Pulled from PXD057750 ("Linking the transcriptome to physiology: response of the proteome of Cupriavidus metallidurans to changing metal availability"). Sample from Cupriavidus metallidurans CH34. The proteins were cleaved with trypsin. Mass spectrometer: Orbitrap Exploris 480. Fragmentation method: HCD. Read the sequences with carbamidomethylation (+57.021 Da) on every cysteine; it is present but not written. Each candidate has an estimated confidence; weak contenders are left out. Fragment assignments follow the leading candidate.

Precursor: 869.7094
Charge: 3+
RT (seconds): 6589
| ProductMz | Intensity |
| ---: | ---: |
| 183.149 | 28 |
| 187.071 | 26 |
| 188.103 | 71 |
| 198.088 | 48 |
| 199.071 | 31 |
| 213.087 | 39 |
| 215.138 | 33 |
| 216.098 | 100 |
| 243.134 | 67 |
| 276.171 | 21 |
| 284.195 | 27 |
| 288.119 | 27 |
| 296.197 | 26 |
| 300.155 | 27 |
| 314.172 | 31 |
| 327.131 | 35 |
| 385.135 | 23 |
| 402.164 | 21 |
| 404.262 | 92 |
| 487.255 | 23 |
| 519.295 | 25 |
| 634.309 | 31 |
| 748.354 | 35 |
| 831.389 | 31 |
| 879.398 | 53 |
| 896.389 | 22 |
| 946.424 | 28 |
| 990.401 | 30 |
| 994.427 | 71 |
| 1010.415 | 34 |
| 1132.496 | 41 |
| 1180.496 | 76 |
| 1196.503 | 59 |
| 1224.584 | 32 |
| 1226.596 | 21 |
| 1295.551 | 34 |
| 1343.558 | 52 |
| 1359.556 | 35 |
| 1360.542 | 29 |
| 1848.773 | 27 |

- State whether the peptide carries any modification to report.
  Yes, the peptide bears oxidation on M7.

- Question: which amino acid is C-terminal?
  Lysine (K)

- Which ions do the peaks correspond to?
  404.262 (y3 +TRK), 519.295 (y4 +D), 634.309 (y5 +D), 748.354 (y6 +N), 879.398 (y7 +M), 994.427 (y8 +D), 1180.496 (y9 +W), 1343.558 (y10 +Y), 990.401 (y15++), 1196.503 (y19++), 216.098 (b2 +NT), 402.164 (b4 +EG), 198.088 (b2-H2O), 199.071 (b2-NH3), 327.131 (b3-H2O), 385.135 (b4-NH3), 188.103 (a2), 187.071 (internal EG), 284.195 (internal GLL), 288.119 (internal TEG), 300.155 (internal EGL)

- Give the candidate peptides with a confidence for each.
  NTEGLLM(+15.99)TDSWYWDMNDDTRK - 0.99